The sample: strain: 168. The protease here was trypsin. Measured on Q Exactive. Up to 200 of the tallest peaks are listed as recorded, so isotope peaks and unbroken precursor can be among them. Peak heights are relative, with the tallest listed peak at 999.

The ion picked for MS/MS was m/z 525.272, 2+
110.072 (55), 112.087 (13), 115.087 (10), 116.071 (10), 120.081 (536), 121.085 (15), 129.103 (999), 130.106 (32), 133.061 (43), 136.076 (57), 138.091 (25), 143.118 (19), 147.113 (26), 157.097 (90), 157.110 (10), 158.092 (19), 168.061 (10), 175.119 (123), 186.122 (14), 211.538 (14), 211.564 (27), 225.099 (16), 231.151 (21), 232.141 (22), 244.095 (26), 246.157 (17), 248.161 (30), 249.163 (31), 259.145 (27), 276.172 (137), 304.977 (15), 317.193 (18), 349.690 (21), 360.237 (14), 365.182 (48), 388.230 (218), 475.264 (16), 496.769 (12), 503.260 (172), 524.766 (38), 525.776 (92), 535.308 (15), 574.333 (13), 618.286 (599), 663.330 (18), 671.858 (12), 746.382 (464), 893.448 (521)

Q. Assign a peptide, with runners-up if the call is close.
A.
1) GVFKDDAAAR | 99%

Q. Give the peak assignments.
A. immonium R-NH3 (112.09) | immonium F (120.08) | immonium F iso1 (121.09) | a(2) (129.10) | a(2) iso1 (130.11) | b(2) (157.10) | y(1)-H2O (157.11) | y(1)-NH3 (158.09) | y(1) (175.12) | y(2) (246.16) | a(3) (276.17) | y(3) (317.19) | y(7)-NH3 2+ (365.18) | y(4) (388.23) | y(9) 2+ (496.77) | y(5) (503.26) | y(6) (618.29) | y(7) (746.38) | y(8) (893.45)

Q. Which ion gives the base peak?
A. m/z 129.103 is identified as a(2), representing the first 2 residues (GV), charge 1+, minus CO.

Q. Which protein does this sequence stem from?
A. GTP cyclohydrolase 1 (folE, P19465), residues 170 to 179.